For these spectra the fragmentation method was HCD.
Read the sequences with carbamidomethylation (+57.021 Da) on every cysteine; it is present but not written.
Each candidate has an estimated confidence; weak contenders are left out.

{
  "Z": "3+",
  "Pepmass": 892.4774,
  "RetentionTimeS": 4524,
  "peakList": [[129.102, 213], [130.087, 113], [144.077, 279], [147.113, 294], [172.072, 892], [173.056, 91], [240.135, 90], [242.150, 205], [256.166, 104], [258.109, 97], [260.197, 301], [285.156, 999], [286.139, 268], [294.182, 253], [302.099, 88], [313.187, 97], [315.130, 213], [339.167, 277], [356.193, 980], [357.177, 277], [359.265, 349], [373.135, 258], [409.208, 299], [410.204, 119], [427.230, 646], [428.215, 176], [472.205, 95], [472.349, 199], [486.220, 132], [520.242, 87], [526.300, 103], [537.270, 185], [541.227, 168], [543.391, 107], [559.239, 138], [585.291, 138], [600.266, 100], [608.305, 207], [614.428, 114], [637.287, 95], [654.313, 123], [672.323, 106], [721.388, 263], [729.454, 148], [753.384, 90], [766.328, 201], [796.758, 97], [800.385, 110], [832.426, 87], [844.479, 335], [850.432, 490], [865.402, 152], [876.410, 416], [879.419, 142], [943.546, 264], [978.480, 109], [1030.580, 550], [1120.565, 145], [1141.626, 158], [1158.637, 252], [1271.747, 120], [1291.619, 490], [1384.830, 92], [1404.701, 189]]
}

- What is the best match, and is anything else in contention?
  #1 (carb)-QLAAVTEDKYEILQSVDDAAIVIK, probability 0.99

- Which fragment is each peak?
  y(1): 147.113
y(2): 260.197
y(3): 359.265
y(4): 472.349
y(5): 543.391
y(6): 614.428
y(7): 729.454
y(8): 844.479
y(9): 943.546
y(10): 1030.580
y(11): 1158.637
b(1): 172.072
b(2): 285.156
b(3): 356.193
b(4): 427.230
b(5): 526.300
b(11): 1291.619
b(12): 1404.701
y(1)-H2O: 129.102
y(1)-NH3: 130.087
b(3)-NH3: 339.167
b(4)-NH3: 410.204
a(1): 144.077
internal LQ: 242.150
internal LAA: 256.166
internal DAA: 258.109
internal DDA: 302.099
internal DDAA: 373.135

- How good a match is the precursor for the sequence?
  With a calculated m/z of 892.4761, the error comes to +1.4 ppm.

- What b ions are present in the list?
  b1, b2, b3, b4, b5, b11 and b12.

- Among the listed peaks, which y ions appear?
  y1, y2, y3, y4, y5, y6, y7, y8, y9, y10 and y11.